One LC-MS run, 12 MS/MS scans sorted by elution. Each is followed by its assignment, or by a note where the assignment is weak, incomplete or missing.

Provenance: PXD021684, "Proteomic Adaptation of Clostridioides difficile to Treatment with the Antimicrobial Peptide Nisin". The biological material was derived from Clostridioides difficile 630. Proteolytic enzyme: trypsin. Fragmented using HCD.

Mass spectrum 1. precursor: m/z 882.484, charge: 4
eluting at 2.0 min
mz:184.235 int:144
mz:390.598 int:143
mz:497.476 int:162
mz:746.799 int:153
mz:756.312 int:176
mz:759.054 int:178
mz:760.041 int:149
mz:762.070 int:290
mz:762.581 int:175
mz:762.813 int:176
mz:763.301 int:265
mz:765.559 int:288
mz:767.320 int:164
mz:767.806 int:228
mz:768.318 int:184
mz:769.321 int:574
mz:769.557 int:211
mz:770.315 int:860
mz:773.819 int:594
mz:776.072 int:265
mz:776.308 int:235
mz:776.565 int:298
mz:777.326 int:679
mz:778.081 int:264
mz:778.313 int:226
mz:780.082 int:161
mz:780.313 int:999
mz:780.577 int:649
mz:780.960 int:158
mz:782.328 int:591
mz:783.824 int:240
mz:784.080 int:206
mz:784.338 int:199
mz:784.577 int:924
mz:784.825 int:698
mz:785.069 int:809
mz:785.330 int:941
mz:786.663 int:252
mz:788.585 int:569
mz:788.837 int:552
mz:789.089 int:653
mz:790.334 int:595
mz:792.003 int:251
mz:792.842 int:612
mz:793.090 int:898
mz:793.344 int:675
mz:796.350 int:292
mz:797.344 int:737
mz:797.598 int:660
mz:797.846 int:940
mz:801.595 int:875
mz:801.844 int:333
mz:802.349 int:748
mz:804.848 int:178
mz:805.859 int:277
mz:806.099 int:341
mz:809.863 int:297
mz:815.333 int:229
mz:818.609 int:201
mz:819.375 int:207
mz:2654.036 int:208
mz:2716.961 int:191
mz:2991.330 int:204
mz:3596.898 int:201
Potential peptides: none found
Neutral mass: 3525.907 Da

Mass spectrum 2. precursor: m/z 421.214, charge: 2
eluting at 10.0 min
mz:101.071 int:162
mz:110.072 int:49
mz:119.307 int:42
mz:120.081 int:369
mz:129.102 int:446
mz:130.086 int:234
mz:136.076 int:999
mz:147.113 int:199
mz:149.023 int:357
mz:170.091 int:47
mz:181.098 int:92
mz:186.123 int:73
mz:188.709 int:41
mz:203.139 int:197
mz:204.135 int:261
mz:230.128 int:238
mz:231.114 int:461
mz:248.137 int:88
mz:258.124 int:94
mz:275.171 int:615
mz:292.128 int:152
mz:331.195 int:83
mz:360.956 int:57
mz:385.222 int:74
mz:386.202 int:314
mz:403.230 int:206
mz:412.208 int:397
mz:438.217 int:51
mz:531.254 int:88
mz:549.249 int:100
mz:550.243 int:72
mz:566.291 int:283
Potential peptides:
#1 QFYQAGK	fairly confident
Elemental formula: C39H56N10O11 | Calculated monoisotopic mass: 840.4130 Da | Bonds covered: 5 of 6 | From protein: PTS system, fructose-like IIC component (CD630_24860, Q182H2) | Organism: Clostridioides difficile | Neutral mass: 840.413 Da | Residues whose order the peaks leave open: Q1-F2
Ions assigned: 101.071 (a1+), 120.081 (Imm-F), 129.102 (y1-H2O+), 130.086 (y1-NH3+), 136.076 (Imm-Y), 147.113 (y1+), 186.123 (y2-H2O+), 204.135 (y2+), 248.137 (a2+), 258.124 (b2-H2O+), 275.171 (y3+), 292.128 (int. YQ), 385.222 (y4-H2O+), 386.202 (y4-NH3+), 403.230 (y4+), 412.208 (p-H2O++), 549.249 (b4-H2O+), 566.291 (y5+)

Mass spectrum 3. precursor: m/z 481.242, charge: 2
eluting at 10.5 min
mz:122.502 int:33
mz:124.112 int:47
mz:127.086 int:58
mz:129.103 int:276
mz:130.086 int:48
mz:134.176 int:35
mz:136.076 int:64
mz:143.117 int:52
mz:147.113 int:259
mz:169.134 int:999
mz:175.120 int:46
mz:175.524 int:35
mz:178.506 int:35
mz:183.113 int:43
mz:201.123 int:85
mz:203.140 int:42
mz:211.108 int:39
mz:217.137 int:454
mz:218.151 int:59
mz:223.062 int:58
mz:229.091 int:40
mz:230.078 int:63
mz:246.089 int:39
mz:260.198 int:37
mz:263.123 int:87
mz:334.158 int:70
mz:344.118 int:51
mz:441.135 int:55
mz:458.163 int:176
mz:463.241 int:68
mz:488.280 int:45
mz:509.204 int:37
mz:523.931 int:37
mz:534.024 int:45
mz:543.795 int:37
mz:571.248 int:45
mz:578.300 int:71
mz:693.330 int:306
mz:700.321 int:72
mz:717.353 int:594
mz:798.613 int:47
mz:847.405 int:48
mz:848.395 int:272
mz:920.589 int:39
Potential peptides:
#1 LMNDNNIK	fairly confident
Elemental formula: C39H68N12O14S | Calculated monoisotopic mass: 960.4699 Da | Bonds covered: 5 of 7 | From protein: Copper-exporting P-type ATPase (CD630_21150, Q185Q4) | Organism: Clostridioides difficile | Neutral mass: 960.469 Da | Residues whose order the peaks leave open: N3-D4
Ions assigned: 129.103 (y1-H2O+), 130.086 (y1-NH3+), 147.113 (y1+), 217.137 (a2+), 260.198 (y2+), 344.118 (int. NDN), 458.163 (int. NDNN), 488.280 (y4+), 700.321 (y6-NH3+), 717.353 (y6+), 848.395 (y7+)

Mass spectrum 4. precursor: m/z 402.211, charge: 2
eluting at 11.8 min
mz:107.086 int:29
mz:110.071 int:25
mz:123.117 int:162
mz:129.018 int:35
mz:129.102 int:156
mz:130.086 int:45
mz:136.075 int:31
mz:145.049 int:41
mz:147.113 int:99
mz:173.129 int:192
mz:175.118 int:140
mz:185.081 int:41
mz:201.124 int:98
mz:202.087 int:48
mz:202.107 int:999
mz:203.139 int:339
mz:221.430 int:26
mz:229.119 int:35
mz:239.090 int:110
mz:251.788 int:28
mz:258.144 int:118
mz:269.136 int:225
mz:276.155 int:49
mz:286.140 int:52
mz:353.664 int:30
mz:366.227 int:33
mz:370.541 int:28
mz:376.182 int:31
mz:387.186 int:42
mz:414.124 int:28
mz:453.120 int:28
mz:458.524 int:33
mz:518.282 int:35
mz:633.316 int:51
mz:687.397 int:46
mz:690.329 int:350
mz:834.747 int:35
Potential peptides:
#1 LGDLEEK	fairly confident
Elemental formula: C34H58N8O14 | Calculated monoisotopic mass: 802.4072 Da | Bonds covered: 4 of 6 | From protein: Copper-exporting P-type ATPase (CD630_21150, Q185Q4) | Organism: Clostridioides difficile | Neutral mass: 802.407 Da | Residues whose order the peaks leave open: G2-D3, L4-E5
Ions assigned: 129.102 (y1-H2O+), 130.086 (y1-NH3+), 147.113 (y1+), 258.144 (a3+), 276.155 (y2+), 286.140 (b3+), 387.186 (y3-H2O+), 518.282 (y4+), 690.329 (y6+)

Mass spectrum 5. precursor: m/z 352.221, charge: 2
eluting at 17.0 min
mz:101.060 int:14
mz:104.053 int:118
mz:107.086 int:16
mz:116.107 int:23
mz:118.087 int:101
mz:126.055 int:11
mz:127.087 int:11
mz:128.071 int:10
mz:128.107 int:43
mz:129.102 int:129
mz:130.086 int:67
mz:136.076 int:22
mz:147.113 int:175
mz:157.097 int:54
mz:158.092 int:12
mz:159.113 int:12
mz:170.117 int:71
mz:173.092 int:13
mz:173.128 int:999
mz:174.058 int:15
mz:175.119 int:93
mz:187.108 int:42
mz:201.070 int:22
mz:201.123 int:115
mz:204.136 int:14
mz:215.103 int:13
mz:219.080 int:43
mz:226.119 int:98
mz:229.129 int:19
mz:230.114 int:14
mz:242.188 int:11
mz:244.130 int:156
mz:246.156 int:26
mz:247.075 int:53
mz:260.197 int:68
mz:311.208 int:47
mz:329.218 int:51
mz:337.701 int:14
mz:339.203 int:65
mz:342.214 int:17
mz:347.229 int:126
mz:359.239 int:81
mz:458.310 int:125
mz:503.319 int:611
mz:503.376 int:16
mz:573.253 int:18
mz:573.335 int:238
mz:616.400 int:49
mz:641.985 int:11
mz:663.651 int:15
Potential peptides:
#1 SLGVSLK	fairly confident
Elemental formula: C31H58N8O10 | Calculated monoisotopic mass: 702.4276 Da | Bonds covered: 5 of 6 | From protein: Uncharacterized protein (BN1095_4680001, A0A069AXH5) | Organism: Clostridioides difficile | Neutral mass: 702.427 Da | Residues whose order the peaks leave open: G3-V4
Ions assigned: 129.102 (y1-H2O+), 130.086 (y1-NH3+), 147.113 (y1+), 157.097 (int. GV), 159.113 (int. VS-CO), 173.128 (a2+), 187.108 (int. VS), 201.123 (b2+), 226.119 (int. GVS-H2O), 242.188 (y2-H2O+), 244.130 (int. GVS), 260.197 (y2+), 329.218 (y3-H2O+), 339.203 (b4-H2O+), 347.229 (y3+), 503.319 (y5+), 616.400 (y6+)

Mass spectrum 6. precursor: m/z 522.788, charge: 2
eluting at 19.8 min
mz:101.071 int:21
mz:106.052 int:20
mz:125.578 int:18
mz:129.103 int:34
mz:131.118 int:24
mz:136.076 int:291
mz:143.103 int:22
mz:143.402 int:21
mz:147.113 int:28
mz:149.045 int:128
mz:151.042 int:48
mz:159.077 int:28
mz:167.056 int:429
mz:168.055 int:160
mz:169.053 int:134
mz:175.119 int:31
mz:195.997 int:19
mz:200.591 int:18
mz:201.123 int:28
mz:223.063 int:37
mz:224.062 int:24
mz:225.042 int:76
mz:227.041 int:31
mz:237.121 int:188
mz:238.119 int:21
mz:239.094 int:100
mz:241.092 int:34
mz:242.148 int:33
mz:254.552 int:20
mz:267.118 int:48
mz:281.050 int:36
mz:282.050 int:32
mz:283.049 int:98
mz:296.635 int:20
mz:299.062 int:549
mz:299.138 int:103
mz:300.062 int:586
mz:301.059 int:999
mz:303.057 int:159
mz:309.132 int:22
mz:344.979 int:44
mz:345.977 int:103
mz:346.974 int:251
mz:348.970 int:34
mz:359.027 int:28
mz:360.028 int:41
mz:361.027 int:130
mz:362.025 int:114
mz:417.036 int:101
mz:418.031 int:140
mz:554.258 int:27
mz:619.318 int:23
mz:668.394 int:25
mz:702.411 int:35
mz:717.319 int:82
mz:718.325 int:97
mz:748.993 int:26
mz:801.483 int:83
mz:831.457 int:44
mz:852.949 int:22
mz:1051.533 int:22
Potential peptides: unknown
Neutral mass: 1043.561 Da

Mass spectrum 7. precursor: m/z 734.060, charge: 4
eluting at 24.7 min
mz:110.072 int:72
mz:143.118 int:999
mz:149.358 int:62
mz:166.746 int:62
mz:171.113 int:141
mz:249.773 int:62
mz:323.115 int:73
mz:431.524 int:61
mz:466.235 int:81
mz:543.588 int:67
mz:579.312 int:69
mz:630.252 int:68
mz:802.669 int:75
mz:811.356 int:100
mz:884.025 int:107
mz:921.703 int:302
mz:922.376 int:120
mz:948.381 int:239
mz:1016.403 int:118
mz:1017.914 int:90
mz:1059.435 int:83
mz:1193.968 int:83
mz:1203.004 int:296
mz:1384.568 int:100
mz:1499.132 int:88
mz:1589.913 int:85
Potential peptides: none found
Neutral mass: 2932.211 Da

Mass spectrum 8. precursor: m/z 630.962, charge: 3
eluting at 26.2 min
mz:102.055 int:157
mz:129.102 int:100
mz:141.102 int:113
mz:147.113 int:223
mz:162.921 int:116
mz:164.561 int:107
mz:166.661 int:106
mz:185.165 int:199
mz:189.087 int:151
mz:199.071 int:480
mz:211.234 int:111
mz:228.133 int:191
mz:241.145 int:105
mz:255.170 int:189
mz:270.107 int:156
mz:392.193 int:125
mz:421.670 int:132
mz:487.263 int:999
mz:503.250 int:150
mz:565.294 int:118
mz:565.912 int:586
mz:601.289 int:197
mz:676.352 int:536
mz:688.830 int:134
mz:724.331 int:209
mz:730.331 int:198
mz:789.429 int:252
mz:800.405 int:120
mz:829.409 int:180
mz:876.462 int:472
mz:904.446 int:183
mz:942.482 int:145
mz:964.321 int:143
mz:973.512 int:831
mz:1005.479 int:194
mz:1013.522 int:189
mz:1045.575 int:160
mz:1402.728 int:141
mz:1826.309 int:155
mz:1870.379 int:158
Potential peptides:
#1 ESLNASM[+15.9949]EALVEHSTEK	confident
Elemental formula: C77H127N21O32S | Calculated monoisotopic mass: 1889.8677 Da | Bonds covered: 8 of 16 | From protein: Sodium:phosphate symporter (CD630_32860, Q180D0) | Organism: Clostridioides difficile | Neutral mass: 1889.864 Da | Residues whose order the peaks leave open: E1-N4, S6-E8, H13-E16
Ions assigned: 102.055 (a1+), 129.102 (y1-H2O+), 147.113 (y1+), 189.087 (a2+), 199.071 (b2-H2O+), 601.289 (y5+), 688.830 (y12++), 724.331 (y13++), 730.331 (y6+), 829.409 (y7+), 942.482 (y8+), 1013.522 (y9+)
Another precursor seems to contribute: ESAPSLSAEELK (2+, m/z 630.82): 676.352 (y6+), 789.429 (y7+), 876.462 (y8+), 973.512 (y9+)

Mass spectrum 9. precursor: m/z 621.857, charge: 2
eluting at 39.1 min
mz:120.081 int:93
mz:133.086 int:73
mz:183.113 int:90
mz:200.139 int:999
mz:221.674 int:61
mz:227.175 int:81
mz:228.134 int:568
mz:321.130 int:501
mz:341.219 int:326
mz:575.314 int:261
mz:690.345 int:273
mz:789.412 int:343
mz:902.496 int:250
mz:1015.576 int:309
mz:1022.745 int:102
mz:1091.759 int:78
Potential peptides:
#1 INLSITAGQTPK	tentative
Neutral mass: 1241.699 Da
Ions assigned: 200.139 (a2+), 228.134 (b2+), 341.219 (b3+), 902.496 (y9+), 1015.576 (y10+)

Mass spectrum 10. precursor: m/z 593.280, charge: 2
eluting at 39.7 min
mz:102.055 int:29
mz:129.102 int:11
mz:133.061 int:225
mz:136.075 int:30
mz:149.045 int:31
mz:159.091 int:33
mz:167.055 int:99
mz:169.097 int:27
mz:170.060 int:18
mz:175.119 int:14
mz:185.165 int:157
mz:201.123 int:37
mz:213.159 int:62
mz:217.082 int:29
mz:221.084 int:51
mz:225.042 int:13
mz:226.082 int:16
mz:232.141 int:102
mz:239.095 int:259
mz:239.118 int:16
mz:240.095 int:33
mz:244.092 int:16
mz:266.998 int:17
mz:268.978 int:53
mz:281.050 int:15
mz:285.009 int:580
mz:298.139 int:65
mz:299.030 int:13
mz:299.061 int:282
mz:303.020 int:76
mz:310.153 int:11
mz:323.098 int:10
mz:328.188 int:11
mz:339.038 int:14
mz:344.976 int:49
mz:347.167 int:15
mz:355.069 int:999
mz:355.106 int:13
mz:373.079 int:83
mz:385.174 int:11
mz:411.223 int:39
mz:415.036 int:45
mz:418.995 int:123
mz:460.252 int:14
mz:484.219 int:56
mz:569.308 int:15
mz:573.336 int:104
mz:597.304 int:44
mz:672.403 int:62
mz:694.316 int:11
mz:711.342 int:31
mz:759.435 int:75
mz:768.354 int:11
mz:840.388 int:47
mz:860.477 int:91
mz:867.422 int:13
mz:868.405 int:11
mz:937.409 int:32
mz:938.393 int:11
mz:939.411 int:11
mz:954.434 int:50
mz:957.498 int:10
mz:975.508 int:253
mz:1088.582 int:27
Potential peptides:
#1 WPAELNENVN	fairly confident
Elemental formula: C52H76N14O18 | Calculated monoisotopic mass: 1184.5462 Da | Bonds covered: 6 of 9 | From protein: Membrane protein (CD630_08300, Q18A26) | Organism: Clostridioides difficile | Neutral mass: 1184.545 Da | Residues whose order the peaks leave open: W1-E4
Ions assigned: 102.055 (Imm-E), 133.061 (y1+), 159.091 (Imm-W), 484.219 (b4+), 569.308 (a5+), 597.304 (b5+), 694.316 (b6-NH3+), 711.342 (b6+), 840.388 (b7+), 937.409 (b8-NH3+), 954.434 (b8+)

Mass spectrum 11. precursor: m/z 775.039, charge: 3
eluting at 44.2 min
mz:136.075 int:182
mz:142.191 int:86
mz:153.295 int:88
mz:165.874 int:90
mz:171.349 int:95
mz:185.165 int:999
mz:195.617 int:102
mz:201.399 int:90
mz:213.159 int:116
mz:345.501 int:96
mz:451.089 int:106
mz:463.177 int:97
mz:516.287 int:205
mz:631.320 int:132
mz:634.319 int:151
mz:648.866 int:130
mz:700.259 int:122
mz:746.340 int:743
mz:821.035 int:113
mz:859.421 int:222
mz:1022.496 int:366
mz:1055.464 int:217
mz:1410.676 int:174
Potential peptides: no peptide assigned
Neutral mass: 2322.095 Da

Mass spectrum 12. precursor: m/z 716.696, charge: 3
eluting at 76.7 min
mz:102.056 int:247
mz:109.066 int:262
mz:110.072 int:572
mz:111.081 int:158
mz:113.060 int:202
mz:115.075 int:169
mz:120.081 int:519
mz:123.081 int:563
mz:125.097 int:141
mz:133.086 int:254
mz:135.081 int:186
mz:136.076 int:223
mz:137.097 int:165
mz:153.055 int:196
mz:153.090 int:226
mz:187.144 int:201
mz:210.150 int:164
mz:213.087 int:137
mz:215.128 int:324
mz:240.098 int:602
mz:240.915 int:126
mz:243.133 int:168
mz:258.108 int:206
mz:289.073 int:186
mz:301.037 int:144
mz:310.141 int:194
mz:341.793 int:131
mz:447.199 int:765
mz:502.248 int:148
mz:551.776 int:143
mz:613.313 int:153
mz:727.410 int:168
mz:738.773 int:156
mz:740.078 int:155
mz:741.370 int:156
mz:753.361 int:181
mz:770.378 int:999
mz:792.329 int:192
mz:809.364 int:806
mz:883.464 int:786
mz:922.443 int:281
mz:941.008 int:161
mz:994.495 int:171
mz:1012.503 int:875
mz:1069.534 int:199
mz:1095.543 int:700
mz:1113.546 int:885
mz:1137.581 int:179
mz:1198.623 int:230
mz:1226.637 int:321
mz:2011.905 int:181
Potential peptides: not identified
Neutral mass: 2147.066 Da